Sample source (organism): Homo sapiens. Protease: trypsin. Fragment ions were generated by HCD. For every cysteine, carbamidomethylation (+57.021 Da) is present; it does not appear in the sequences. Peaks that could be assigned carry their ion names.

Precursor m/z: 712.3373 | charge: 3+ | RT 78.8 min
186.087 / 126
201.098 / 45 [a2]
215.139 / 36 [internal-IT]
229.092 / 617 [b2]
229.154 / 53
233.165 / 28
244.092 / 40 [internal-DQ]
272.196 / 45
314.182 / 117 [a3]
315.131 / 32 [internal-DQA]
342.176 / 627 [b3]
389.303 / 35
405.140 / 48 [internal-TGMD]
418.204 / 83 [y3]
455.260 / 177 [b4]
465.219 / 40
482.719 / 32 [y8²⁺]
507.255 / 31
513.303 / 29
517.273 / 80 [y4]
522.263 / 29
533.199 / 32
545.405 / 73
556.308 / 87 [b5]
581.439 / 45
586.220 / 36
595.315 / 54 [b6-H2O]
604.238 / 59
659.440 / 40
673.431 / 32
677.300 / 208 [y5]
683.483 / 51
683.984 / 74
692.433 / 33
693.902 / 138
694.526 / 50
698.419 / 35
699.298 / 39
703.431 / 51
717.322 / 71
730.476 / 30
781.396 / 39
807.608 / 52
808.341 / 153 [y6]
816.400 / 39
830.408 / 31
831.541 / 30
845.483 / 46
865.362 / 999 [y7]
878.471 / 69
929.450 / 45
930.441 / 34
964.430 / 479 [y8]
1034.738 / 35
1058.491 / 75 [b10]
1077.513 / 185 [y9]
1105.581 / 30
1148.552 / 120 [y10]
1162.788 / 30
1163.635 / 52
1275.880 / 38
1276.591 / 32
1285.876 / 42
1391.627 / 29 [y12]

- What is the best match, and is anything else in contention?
  [Carbamyl]-GQLITGMDQALVGMCVNER [confident]

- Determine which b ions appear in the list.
  b2, b3, b4, b5 and b10.